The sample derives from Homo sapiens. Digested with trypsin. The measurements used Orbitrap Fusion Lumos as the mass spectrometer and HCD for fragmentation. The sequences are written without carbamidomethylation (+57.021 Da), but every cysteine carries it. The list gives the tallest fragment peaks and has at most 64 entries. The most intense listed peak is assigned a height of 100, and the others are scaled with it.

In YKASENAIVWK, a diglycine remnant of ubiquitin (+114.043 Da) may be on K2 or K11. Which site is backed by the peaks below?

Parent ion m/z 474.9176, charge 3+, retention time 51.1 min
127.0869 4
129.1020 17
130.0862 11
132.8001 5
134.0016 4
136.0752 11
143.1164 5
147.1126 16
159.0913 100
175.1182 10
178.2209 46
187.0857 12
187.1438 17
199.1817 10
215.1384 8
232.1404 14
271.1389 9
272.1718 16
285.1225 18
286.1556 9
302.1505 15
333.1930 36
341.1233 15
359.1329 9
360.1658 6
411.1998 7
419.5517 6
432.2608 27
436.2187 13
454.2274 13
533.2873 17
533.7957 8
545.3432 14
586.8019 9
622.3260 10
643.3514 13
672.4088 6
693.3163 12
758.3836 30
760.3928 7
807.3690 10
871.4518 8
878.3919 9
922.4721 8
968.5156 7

Modification at K2 explains y1 at 147.1126, y2 at 333.1930 and y3 at 432.2608; modification at K11 does not. Position of the modification: K2. Written out: YK(gg)ASENAIVWK.

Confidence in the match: confident
Fragment assignments:
129.10	y1-H2O
130.09	y1-NH3
136.08	imm(Y)
147.11	y1
159.09	imm(W)
333.19	y2
432.26	y3
545.34	y4
693.32	b5
807.37	b6
878.39	b7